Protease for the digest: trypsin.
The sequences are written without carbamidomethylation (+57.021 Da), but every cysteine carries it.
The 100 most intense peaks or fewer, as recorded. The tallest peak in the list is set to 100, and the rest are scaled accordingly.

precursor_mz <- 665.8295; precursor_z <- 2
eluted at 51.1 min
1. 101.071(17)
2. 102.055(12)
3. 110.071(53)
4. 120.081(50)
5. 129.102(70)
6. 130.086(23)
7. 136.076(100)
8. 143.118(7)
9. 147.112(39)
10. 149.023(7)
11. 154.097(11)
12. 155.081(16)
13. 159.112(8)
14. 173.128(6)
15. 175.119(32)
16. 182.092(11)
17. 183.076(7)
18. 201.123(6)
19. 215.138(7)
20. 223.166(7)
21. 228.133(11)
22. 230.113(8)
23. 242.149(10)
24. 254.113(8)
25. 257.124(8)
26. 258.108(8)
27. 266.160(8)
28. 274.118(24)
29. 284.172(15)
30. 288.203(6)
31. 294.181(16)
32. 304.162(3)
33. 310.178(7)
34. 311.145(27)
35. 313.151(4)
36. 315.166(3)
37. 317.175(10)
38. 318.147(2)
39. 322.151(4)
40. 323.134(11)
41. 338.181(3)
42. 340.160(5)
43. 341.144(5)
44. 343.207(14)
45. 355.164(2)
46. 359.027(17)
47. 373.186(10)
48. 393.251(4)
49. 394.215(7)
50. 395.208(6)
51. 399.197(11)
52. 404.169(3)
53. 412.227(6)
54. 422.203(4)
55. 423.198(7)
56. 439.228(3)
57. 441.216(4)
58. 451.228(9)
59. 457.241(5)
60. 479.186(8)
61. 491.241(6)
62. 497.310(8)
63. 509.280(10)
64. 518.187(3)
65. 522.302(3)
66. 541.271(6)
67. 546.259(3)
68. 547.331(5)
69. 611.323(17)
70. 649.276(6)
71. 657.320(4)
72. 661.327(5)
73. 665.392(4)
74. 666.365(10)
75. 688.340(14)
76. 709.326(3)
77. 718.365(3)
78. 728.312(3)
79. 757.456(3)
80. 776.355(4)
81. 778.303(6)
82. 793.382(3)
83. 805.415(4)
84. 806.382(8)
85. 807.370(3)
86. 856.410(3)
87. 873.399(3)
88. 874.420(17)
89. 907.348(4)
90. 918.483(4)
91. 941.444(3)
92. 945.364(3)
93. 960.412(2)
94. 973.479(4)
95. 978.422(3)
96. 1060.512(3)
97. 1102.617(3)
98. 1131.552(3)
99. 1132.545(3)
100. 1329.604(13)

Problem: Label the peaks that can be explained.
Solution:
* 147.112 = y1 +K
* 284.172 = y2 +H
* 412.227 = y3 +Q
* 541.271 = y4 +E
* 688.340 = y5 +F
* 874.420 = y6 +W
* 973.479 = y7 +V
* 1060.512 = y8 +S
* 1131.552 = y9 +A
* 457.241 = b5
* 129.102 = y1-H2O
* 130.086 = y1-NH3
* 266.160 = y2-H2O
* 395.208 = y3-NH3
* 856.410 = y6-H2O
* 182.092 = b2-H2O
* 183.076 = b2-NH3
* 254.113 = b3-NH3
* 340.160 = b4-H2O
* 341.144 = b4-NH3
* 439.228 = b5-H2O
* 101.071 = a1
* 657.320 = parent-NH3^2
* 230.113 = internal AAS
* 373.186 = internal SVW
* 102.055 = immonium E
* 110.071 = immonium H
* 120.081 = immonium F
* 1132.545 = y9+i

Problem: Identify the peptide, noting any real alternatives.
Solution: QAASVWFEQHK
Estimated confidence: 0.99

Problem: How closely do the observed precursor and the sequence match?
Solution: Referenced to the computed m/z of 665.8306, the error is -1.6 ppm.

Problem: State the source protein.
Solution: DIF_9 (Q1WMM8), residues 108 to 118.

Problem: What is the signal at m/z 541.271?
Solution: The signal at m/z 541.271 is annotated y4: the last 4 residues (EQHK), charge 1+.

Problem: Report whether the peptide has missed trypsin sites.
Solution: No missed cleavages.